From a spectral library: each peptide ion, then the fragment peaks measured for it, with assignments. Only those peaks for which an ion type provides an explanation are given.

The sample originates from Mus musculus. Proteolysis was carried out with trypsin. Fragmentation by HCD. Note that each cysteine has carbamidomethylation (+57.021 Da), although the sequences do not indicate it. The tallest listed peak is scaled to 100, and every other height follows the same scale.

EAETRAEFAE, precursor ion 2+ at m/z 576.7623
{102.06, 38} a1; {120.08, 100} imm. F; {130.05, 36} y1-H2O;
{148.06, 93} y1; {173.09, 26} a2; {183.08, 19} b2-H2O;
{191.12, 9} internal FA-CO; {201.09, 19} b2; {219.10, 34} y2;
{219.11, 11} internal FA; {458.24, 10} internal AETR; {569.27, 11} b5-H2O;
{587.28, 7} b5; {640.30, 10} b6-H2O; {658.32, 7} b6;
{759.36, 12} a7; {769.35, 61} b7-H2O; {787.36, 34} b7;
{805.38, 7} y7-H2O; {823.39, 13} y7; {906.43, 13} a8;
{916.41, 30} b8-H2O; {934.43, 18} b8; {952.44, 14} y8;
{977.47, 7} a9; {987.45, 5} b9-H2O; {1005.46, 7} b9
How sure: 99%

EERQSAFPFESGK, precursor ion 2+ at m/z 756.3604
{102.06, 8} a1; {120.08, 23} imm. F; {129.10, 50} y1-H2O;
{130.09, 24} y1-NH3; {147.11, 42} y1; {186.12, 15} y2-H2O;
{187.11, 6} y2-NH3; {204.13, 57} y2; {217.13, 26} internal FP-CO;
{245.13, 28} internal FP; {291.17, 78} y3; {374.17, 23} internal PFE;
{402.20, 20} y4-H2O; {415.19, 12} b3; {420.21, 21} y4;
{424.70, 6} b7^2; {461.20, 7} internal PFES; {473.22, 10} b8^2;
{567.28, 8} y5; {627.32, 6} y11^2; {630.28, 6} b5;
{646.32, 9} y6-H2O; {664.33, 50} y6; {673.33, 10} a6;
{691.84, 7} y12^2; {701.32, 29} b6; {747.36, 8} precursor-H2O^2;
{811.40, 10} y7; {820.39, 50} a7; {830.38, 9} b7-H2O;
{848.39, 100} b7; {1064.52, 24} a9; {1092.51, 19} b9;
{1193.56, 19} a10; {1221.55, 24} b10; {1280.59, 7} a11;
{1308.58, 7} b11; {1365.61, 7} b12
How sure: 99%